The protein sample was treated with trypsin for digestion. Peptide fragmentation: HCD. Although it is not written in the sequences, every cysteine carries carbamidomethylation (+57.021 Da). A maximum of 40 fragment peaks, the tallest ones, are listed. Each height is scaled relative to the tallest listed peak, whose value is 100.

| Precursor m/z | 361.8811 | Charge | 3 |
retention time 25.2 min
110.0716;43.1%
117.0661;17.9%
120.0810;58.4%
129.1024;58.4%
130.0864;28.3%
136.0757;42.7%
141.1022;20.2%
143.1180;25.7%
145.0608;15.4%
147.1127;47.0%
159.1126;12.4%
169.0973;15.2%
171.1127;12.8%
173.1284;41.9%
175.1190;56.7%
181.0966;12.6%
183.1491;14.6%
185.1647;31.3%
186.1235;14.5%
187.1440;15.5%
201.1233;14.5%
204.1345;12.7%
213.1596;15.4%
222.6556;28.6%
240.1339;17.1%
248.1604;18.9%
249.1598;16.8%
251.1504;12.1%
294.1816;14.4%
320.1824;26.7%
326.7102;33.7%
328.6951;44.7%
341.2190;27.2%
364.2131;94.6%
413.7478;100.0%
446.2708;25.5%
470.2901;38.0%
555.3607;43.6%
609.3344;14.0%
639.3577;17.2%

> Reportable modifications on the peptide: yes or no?
No reportable modification.

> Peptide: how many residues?
Length: 10 residues.

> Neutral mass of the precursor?
With 1.00728 as the proton mass, (m/z − 1.00728) × 3 = 1082.621 Da.

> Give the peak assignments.
175.12 (y1), 222.66 (y3 2+), 328.70 (y5 2+), 364.21 (y6 2+), 413.75 (y7 2+), 470.29 (y8 2+), 145.06 (b2), 639.36 (y5-NH3), 320.18 (y5-NH3 2+), 240.13 (b3-H2O), 117.07 (a2)

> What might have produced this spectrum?
GSLVAPDRLR (99%)

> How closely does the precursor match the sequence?
Computed m/z 361.8805, giving +1.7 ppm error.

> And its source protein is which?
Alanine--tRNA ligase, cytoplasmic (AARS1, P49588, Homo sapiens), residues 626 to 635; number of other genes with the same peptide: 1.

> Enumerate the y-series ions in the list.
y1, y3, y5, y6, y7 and y8.

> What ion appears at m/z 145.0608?
m/z: 145.0608 | Ion: b2 | Description: the first 2 residues (GS), charge 1+